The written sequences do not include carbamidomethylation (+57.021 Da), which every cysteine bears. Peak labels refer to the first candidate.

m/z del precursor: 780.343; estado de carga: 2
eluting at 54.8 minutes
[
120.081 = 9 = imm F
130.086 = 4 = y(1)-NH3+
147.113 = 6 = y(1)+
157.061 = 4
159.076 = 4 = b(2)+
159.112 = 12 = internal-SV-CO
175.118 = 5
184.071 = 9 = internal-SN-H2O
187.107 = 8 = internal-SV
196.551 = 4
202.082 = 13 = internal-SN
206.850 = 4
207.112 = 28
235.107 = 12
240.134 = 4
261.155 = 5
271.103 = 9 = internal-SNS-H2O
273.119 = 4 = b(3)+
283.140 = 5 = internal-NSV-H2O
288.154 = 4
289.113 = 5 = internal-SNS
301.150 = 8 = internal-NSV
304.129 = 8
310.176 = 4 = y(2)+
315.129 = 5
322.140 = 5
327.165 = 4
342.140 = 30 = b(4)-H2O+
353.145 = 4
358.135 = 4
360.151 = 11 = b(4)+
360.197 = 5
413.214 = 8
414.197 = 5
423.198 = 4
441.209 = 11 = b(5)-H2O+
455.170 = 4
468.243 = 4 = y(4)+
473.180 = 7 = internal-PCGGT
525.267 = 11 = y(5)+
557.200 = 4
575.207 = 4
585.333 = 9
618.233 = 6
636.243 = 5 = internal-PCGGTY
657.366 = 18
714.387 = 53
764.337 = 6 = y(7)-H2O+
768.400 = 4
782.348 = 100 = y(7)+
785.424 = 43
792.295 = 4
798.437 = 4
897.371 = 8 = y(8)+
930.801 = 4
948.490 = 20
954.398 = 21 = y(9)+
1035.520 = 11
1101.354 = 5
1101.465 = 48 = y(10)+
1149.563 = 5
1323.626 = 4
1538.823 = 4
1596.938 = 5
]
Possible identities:
  ASNSVFGDPCGGTYK (high)
Molecular formula: C66H98N18O24S
Intensity explained: 52%
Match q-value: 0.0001
From protein: SUEL-type lectin domain-containing protein (LOC115584335, A0A671TZP2)
Protein's organism: Sparus aurata
Order not shown by the fragments: A1-S2, P9-C10, G12-T13
Probable co-eluting peptide: SFSSNSYAGPSINAR, 2+, precursor 779.37. Ions: y(1)+ 175.12, b(2)+ 235.11, b(3)+ 322.14, y(3)+ 360.20, y(6)+ 657.37, y(7)+ 714.39, y(8)+ 785.42, y(9)+ 948.49, y(10)+ 1035.52, y(11)+ 1149.56, y(13)+ 1323.63

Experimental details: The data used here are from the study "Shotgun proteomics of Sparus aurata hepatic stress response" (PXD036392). Source organism: Sparus aurata. The sample: material: liver; trial: net handling; time: 45 days. The protease here was trypsin. These spectra were measured on Q Exactive.